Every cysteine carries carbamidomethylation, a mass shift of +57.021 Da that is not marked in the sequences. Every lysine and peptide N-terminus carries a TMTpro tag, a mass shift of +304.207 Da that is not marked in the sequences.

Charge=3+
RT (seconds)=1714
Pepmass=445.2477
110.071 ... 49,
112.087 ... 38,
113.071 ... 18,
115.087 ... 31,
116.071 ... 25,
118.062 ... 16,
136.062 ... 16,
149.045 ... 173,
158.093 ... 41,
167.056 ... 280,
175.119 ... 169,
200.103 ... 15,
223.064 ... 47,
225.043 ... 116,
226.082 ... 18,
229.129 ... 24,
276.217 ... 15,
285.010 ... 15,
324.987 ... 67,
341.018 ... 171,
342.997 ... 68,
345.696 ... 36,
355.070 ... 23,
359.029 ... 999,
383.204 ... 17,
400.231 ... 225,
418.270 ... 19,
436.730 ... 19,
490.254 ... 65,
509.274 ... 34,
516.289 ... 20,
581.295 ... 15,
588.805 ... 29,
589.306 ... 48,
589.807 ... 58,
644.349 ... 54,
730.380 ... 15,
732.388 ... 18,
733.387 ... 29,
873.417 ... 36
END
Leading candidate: RGGDGAAQAAR [highly likely]
Mods: only the fixed ones
Calculated mass: 1332.7183 Da
Precursor error: +2.2 ppm
Share of listed intensity explained: 15%
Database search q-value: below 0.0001
From protein: Syncoilin (SYNC, Q9H7C4)
Location: 8-18
Observed mass: 1332.721 Da
Order taken from the database: G2-D4, G5-A6, A7-Q8
Annotated peaks:
mz,ion
112.087,imm(R-NH3)
158.093,y1-NH3
175.119,y1
229.129,y2-NH3
345.696,b4^2
436.730,b7-NH3^2
509.274,b8^2
516.289,y5
644.349,y7
730.380,b5-NH3
873.417,y10

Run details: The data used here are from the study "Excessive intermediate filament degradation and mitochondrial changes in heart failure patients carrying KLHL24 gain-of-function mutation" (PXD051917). Sample species: Homo sapiens. Cardiomyocytes were lysed in SDS, reduced, alkylated, digested with trypsin, labelled with TMTpro, pooled and split into 20 high-pH fractions. FFPE heart tissue was digested label-free. Both were run on nanoLC C18 with Orbitrap Exploris 480 DDA. Protein cleavage by trypsin. Fragment spectra were generated by HCD and measured on Orbitrap Exploris 480.